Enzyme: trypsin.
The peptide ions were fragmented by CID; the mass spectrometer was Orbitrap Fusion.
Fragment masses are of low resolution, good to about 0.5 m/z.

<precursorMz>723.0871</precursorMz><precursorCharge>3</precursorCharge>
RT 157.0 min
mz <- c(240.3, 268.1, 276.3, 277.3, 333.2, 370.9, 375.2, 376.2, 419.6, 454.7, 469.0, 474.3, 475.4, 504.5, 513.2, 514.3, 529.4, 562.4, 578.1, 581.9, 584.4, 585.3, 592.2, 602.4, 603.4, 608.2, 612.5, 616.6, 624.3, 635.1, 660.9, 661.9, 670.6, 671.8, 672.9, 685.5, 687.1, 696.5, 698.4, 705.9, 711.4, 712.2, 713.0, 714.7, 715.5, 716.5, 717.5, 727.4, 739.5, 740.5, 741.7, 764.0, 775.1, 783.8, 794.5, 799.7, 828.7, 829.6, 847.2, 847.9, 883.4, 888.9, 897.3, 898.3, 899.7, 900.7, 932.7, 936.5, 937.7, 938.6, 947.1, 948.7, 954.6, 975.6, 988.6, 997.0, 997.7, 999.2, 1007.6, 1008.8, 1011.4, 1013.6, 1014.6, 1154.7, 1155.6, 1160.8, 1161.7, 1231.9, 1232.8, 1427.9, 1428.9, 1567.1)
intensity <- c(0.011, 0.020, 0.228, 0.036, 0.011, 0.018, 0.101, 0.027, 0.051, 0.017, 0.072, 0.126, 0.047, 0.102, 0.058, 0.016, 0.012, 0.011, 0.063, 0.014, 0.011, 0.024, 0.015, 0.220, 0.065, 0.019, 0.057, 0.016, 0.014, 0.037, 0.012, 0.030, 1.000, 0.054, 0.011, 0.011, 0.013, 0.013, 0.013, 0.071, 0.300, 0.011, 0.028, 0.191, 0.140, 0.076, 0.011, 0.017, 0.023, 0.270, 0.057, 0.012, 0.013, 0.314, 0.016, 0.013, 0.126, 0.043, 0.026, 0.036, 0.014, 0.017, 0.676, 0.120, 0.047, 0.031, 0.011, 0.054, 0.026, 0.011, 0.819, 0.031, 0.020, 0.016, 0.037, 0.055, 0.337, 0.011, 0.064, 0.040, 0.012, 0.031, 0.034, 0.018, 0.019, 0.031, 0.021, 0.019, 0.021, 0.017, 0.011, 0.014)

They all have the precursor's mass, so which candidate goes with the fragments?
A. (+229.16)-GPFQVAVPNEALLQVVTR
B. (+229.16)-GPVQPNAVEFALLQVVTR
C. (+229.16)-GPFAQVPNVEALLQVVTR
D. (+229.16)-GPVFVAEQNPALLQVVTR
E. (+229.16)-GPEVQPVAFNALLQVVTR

The answer is E.

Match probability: 99%
Peak identities: 276.3 [y2]; 375.2 [y3]; 474.3 [y4]; 602.4 [y5]; 828.7 [y7]; 899.7 [y8]; 1013.6 [y9]; 1160.8 [y10]; 714.7 [y13(2+)]; 513.2 [b3]; 612.5 [b4]; 740.5 [b5]; 936.5 [b7]; 1007.6 [b8]; 504.5 [b8(2+)]; 578.1 [b9(2+)]; 635.1 [b10(2+)]; 670.6 [b11(2+)]; 783.8 [b13(2+)]; 897.3 [b15(2+)]; 585.3 [y5-NH3]; 376.2 [y3 isotope]; 475.4 [y4 isotope]; 514.3 [b3 isotope]; 603.4 [y5 isotope]; 741.7 [b5 isotope]; 829.6 [y7 isotope]; 900.7 [y8 isotope]; 1008.8 [b8 isotope]; 1161.7 [y10 isotope]